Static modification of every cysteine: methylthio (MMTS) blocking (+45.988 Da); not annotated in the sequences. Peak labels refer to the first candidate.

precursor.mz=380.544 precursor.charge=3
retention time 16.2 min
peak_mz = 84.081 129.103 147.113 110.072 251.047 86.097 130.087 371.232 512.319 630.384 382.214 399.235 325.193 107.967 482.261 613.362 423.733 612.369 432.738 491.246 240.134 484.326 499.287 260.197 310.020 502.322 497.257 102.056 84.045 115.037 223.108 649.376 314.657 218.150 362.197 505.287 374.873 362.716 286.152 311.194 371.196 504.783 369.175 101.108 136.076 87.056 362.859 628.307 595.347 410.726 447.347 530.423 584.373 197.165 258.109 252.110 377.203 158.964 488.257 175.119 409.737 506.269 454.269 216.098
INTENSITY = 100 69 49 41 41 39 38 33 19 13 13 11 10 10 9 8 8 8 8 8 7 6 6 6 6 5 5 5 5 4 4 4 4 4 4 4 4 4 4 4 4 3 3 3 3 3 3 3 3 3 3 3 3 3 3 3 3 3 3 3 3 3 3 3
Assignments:
ion	m/z
y1 +K	147.113
y3 +TE	377.203
y4 +N	491.246
y5 +H	628.307
y5++	314.657
y6++ +L	371.196
b2 +RE	286.152
b3 +I	399.235
b4 +L	512.319
b5 +H	649.376
b5++	325.193
b6++ +N	382.214
b7++ +T	432.738
b8++ +E	497.257
y1-H2O	129.103
y1-NH3	130.087
y6-H2O++	362.197
b7-H2O++	423.733
b8-H2O++	488.257
a4	484.326
precursor-NH3+++	374.873
immonium E-H2O	84.045
immonium K-NH3	84.081
immonium L/I	86.097
immonium N	87.056
immonium K	101.108
immonium E	102.056
immonium H	110.072
Shortlist:
1. REILHNTEK, probability 99%
Formula: C48H82N16O16
Theoretical neutral mass: 1138.6095 Da
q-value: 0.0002
Protein: Leucine-rich repeat flightless-interacting protein 1 (LRRFIP1, Q32MZ4)
Residues: 315-323
Observed mass: 1138.610 Da
Residues whose order the peaks leave open: R1-E2

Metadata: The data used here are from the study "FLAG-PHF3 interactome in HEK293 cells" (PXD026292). This one is from Homo sapiens. Sample details: strain: HEK293T; material: cells (anti-FLAG immunoprecipitate); treatment: empty vector control; time: 48 h after transfection; extract: glycine eluate, trypsin digest. The digest was prepared with trypsin. Instrument: Q Exactive, HCD.